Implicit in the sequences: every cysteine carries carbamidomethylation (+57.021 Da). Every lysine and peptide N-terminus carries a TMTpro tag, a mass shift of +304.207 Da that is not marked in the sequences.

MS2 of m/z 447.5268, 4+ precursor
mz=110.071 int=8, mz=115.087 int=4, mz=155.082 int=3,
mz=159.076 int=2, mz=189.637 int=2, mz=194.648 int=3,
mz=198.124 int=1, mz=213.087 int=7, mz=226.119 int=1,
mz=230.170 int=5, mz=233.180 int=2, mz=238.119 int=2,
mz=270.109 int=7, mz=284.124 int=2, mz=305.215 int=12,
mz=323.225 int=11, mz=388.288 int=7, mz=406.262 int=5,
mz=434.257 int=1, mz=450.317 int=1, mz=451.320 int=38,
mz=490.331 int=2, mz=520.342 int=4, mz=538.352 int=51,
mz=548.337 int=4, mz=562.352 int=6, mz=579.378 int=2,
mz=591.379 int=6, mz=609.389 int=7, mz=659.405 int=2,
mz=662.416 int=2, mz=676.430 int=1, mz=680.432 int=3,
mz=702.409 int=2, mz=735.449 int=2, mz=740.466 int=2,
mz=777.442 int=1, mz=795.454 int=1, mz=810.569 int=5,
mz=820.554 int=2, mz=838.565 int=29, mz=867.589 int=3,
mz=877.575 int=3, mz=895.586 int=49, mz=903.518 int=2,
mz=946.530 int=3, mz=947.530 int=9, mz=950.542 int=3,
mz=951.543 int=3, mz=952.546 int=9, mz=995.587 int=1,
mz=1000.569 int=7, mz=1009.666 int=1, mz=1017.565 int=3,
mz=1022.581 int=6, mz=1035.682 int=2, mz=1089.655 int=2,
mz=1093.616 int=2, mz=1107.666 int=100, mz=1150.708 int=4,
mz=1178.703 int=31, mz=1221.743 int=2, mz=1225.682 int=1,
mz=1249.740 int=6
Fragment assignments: [(155.082, "internal GP"), (159.076, "internal AS"), (213.087, "internal PD"), (270.109, "internal GPD"), (284.124, "internal PDA"), (305.215, "cleaved tag"), (406.262, "b1"), (451.320, "y1"), (490.331, "internal KG"), (520.342, "y2-H2O"), (538.352, "y2"), (591.379, "y3-H2O"), (609.389, "y3"), (662.416, "y4-H2O"), (680.432, "y4"), (702.409, "internal KGPD"), (777.442, "y5-H2O"), (795.454, "y5"), (810.569, "a2"), (820.554, "b2-H2O"), (838.565, "b2"), (867.589, "a3"), (877.575, "b3-H2O"), (895.586, "b3"), (1089.655, "b5-H2O"), (1107.666, "b5"), (1150.708, "a6"), (1178.703, "b6"), (1221.743, "a7"), (1249.740, "b7")]
Putative IDs:
#1 TKGPDAASK (prob. 0.99)
Mods: only the fixed ones
Precursor error: +0.6 ppm
Share of listed intensity explained: 77%
Backbone bonds with an ion: 8 of 8
Taxon: Rattus norvegicus
Measured neutral mass: 1786.078 Da
Residues the ladder does not order: none

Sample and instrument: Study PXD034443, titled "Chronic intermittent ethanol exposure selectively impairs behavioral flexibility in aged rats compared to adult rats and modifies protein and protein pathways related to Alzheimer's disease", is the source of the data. Source organism: Rattus norvegicus. Sample details: material: hippocampus; time: young adult (8 weeks old at start); tmt mix: ethanol gavage and water gavage rats; fraction: 10. Digestion of the proteins employed trypsin. What were the spectra measured on? Q Exactive HF.